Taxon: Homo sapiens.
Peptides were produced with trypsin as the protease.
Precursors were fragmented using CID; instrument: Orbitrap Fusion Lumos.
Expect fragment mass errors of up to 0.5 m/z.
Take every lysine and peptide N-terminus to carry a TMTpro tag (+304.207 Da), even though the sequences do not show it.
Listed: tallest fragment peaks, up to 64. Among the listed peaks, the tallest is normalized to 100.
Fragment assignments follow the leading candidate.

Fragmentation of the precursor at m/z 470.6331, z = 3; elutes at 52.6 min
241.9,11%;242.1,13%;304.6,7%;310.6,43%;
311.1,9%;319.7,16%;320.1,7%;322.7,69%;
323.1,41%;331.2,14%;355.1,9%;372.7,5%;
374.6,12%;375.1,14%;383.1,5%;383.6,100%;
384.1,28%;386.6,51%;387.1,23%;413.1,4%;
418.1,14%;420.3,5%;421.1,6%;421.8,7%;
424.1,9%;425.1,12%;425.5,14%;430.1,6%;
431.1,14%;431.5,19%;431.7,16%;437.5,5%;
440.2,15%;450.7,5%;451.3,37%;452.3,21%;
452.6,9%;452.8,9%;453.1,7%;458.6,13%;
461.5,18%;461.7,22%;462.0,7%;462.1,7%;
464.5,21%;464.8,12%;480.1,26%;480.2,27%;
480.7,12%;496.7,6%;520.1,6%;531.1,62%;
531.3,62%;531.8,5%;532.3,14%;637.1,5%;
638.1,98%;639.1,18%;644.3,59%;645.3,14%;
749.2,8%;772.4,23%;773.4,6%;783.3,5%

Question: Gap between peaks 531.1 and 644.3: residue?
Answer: For a gap of 113.2, the match is leucine or isoleucine (L/I), with residue mass 113.1.

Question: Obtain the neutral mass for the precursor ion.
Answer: It comes to 1408.877 Da, via (m/z − 1.00728) × 3.

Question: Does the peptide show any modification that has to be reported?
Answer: No reportable modification.

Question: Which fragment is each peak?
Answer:
- y4²⁺, 383.6
- b4²⁺, 387.1
- b1, 418.1
- y5²⁺, 440.2
- y1, 451.3
- precursor-H2O³⁺, 464.8
- b6²⁺, 480.2
- y6²⁺, 496.7
- b2, 531.1
- b3, 644.3
- b3 isotope, 645.3

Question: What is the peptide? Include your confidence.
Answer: LLLEGEK (95%)

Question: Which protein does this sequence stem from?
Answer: Nesprin-2 (SYNE2, Q8WXH0), residues 2140 to 2146.

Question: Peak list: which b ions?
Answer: b1, b2, b3, b4 and b6.